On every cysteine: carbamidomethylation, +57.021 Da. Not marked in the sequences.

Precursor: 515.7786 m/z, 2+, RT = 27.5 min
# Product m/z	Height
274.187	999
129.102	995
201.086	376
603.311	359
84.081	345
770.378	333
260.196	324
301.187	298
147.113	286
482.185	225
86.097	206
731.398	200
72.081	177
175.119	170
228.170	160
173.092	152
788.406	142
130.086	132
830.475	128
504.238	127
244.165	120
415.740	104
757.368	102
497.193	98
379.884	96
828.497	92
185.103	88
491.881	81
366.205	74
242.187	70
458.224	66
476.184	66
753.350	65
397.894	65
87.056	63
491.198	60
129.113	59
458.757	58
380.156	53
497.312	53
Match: AEVKVDDVR
Confidence: 99%
Mods: none | Intensity explained: 45% | Source protein: (3R)-hydroxymyristoyl-ACP dehydratase (fabZ, A0ABM5LTM0) | Observed mass: 1029.543 Da | Order not shown by the fragments: A1-E2
Fragment annotation:
- immonium V, 72.08
- immonium K-NH3, 84.08
- immonium R, 129.11
- a2, 173.09
- y1, 175.12
- b2, 201.09
- y2, 274.19
- y6++, 366.21
- y7++, 415.74
- internal-KVDD, 458.22
- y4, 504.24
- y5, 603.31
- y6, 731.40
- b7, 757.37
- y7, 830.48

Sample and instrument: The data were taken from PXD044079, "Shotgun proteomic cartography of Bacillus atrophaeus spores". Derived from Bacillus atrophaeus ATCC 9372. Conditions of this sample: strain: ATCC 9372; material: spores; extract: SDS-PAGE single band, trypsin digest. Digestion was done with trypsin. Spectra were acquired on Q Exactive HF.